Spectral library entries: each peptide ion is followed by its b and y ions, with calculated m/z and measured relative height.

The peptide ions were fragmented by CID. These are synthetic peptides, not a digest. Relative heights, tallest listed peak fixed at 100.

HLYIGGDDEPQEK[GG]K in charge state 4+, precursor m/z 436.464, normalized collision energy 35
130.422 1 y2^3
147.113 2 y1
173.436 4 y3^3
251.150 6 b2
259.650 2 y3^2
264.152 7 b4^2
291.487 1 y6^3
292.663 36 b5^2
321.174 11 b6^2
323.680 3 y4^2
329.830 6 y7^3
368.172 16 y8^3
372.206 45 y5^2
378.687 6 b7^2
387.179 50 y9^3
389.251 5 y2
406.186 100 y10^3
414.214 50 b3
443.881 2 y11^3
494.241 37 y7^2
498.235 2 y12^3
500.722 6 b9^2
518.293 6 y3
527.298 50 b4
532.914 6 b13^3
535.930 2 y13^3
549.249 6 b10^2
551.754 28 y8^2
580.265 75 y9^2
584.319 26 b5
608.776 70 y10^2
613.278 2 b11^2
641.341 8 b6
646.352 2 y4
677.799 1 b12^2
743.405 4 y5
756.367 3 b7
871.394 1 b8

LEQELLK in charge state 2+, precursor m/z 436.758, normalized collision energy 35
147.113 4 y1
243.134 36 b2
260.197 5 y2
371.193 4 b3
373.281 3 y3
500.235 2 b4
502.324 7 y4
613.319 10 b5
630.382 100 y5
726.403 7 b6
759.425 16 y6

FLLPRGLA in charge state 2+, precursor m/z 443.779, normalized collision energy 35
260.160 2 y3
261.160 72 b2
313.703 15 y6^2
374.244 37 b3
399.255 13 b7^2
416.262 1 y4
513.314 90 y5
626.398 100 y6
627.398 31 b5
684.419 2 b6
739.482 2 y7
797.503 3 b7

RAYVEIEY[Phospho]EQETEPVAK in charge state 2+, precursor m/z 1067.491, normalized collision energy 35
391.209 5 b3
414.271 64 y4
490.277 15 b4
543.314 6 y5
552.742 2 b8^2
619.320 37 b5
644.361 17 y6
681.292 2 b10^2
732.404 35 b6
745.814 6 b11^2
758.334 1 y12^2
773.404 12 y7
796.337 4 b12^2
822.856 2 y13^2
860.859 6 b13^2
861.446 40 b7
872.390 2 y14^2
901.463 13 y8
909.385 5 b14^2
953.922 3 y15^2
958.919 6 b15^2
989.440 2 y16^2
994.438 14 b16^2
1030.505 9 y9
1104.476 20 b8
1233.519 34 b9
1273.535 23 y10
1361.577 21 b10
1402.577 7 y11
1490.620 43 b11
1515.661 24 y12
1591.668 9 b12
1644.704 2 y13
1720.710 100 b13
1743.772 7 y14
1817.763 1 b14
1906.836 18 y15
1916.831 23 b15
1977.873 2 y16
1987.869 9 b16

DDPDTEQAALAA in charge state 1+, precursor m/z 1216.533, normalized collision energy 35
801.290 2 b7
872.327 8 b8
943.364 23 b9
986.479 4 y10
1056.448 70 b10
1127.485 100 b11

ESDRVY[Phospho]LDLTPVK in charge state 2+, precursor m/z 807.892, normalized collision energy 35
246.181 2 y2
343.234 100 y3
393.242 3 y7^2
444.282 36 y4
472.200 6 b7^2
488.210 4 b4
514.757 10 y8^2
557.366 100 y5
564.291 6 y9^2
586.255 45 b9^2
587.278 12 b5
636.779 7 b10^2
642.342 94 y10^2
672.393 20 y6
685.305 15 b11^2
699.855 26 y11^2
734.840 24 b12^2
743.371 53 y12^2
785.477 85 y7
830.308 14 b6
943.392 5 b7
1028.506 14 y8
1058.419 39 b8
1127.575 17 y9
1171.503 28 b9
1272.551 23 b10
1283.676 2 y10
1369.604 2 b11
1468.672 18 b12
1485.735 1 y12

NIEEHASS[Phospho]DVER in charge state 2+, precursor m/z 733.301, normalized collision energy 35
228.134 2 b2
304.162 4 y2
357.177 3 b3
403.230 9 y3
486.219 3 b4
490.695 2 y8^2
518.257 3 y4
532.190 1 b9^2
555.217 1 y9^2
619.738 7 y10^2
623.278 8 b5
676.280 12 y11^2
685.255 100 y5
694.315 11 b6
772.287 7 y6
843.324 3 y7
980.383 9 y8
1063.373 3 b9
1109.426 3 y9
1162.441 3 b10
1238.469 2 y10
1291.484 5 b11

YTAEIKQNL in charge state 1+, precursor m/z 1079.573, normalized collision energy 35
374.203 3 y3
465.198 19 b4
502.298 44 y4
578.282 37 b5
615.382 28 y5
706.377 16 b6
744.425 9 y6
815.462 18 y7
834.436 100 b7
916.510 2 y8
948.479 64 b8

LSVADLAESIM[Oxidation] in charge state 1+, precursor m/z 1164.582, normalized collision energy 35
366.169 5 y3
371.229 3 b4
486.256 14 b5
495.212 24 y4
566.249 32 y5
599.340 22 b6
670.377 24 b7
679.333 22 y6
794.360 22 y7
799.420 100 b8
865.397 24 y8
886.452 70 b9
964.466 24 y9
999.536 89 b10
1051.498 3 y10

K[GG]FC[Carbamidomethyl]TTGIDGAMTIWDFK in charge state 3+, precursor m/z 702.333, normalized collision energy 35
294.181 10 y2
390.214 4 b2
405.184 2 b6^2
409.208 18 y3
461.726 7 b7^2
470.733 6 y7^2
506.252 1 y8^2
519.240 9 b8^2
534.763 2 y9^2
547.750 4 b9^2
550.244 5 b3
583.269 23 b10^2
592.276 8 y10^2
595.287 100 y4
648.818 23 y11^2
651.292 6 b4
677.329 6 y12^2
708.372 7 y5
727.853 3 y13^2
752.340 5 b5
755.855 11 b13^2
778.377 4 y14^2
809.419 37 y6
848.895 10 b14^2
858.392 13 y15^2
906.408 16 b15^2
922.445 16 b7
931.926 2 y16^2
940.460 23 y7
979.942 19 b16^2
1011.497 4 y8
1037.472 3 b8
1068.518 6 y9
1094.494 1 b9
1165.531 6 b10
1183.545 6 y10